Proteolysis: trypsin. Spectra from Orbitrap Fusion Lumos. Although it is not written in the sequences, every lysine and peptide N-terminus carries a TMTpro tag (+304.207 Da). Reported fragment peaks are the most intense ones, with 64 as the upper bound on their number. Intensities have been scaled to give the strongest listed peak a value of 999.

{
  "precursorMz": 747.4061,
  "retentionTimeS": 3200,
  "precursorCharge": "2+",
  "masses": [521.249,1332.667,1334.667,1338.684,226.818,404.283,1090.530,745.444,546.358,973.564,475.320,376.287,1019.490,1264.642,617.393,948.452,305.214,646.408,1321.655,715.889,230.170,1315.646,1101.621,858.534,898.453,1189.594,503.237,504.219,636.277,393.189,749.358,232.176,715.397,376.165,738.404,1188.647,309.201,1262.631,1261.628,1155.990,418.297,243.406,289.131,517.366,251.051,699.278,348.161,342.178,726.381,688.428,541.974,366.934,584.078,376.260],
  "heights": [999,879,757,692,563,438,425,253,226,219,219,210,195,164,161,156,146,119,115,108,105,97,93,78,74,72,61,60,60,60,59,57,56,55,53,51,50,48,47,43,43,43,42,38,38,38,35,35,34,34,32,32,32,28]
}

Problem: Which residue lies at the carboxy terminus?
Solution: R, that is, arginine.

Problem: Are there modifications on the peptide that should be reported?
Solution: No, nothing to report.

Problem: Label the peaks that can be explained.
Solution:
289.131 → y_2-NH3
305.214 → cleaved tag
342.178 → AAAQ internal
376.165 → y_3-NH3
376.287 → a_1
393.189 → y_3
404.283 → b_1
475.320 → b_2
503.237 → y_4-H2O
504.219 → y_4-NH3
521.249 → y_4
546.358 → b_3
617.393 → b_4
636.277 → y_5
738.404 → parent-H2O^2+
745.444 → b_5
749.358 → y_6
858.534 → b_6
948.452 → y_8
973.564 → b_7
1019.490 → y_9
1090.530 → y_10
1101.621 → b_8
1188.647 → b_9

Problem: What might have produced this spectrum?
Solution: VAAAQLDQSMR [99%]

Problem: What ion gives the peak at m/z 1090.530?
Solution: m/z 1090.530 is identified as y_10, representing the last 10 residues (AAAQLDQSMR), charge 1+.

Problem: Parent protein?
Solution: Lipoprotein (Bd3129, Q6MIM5), residues 67 to 77.

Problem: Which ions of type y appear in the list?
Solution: y3, y4, y5, y6, y8, y9 and y10.

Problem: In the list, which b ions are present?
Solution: b1, b2, b3, b4, b5, b6, b7, b8 and b9.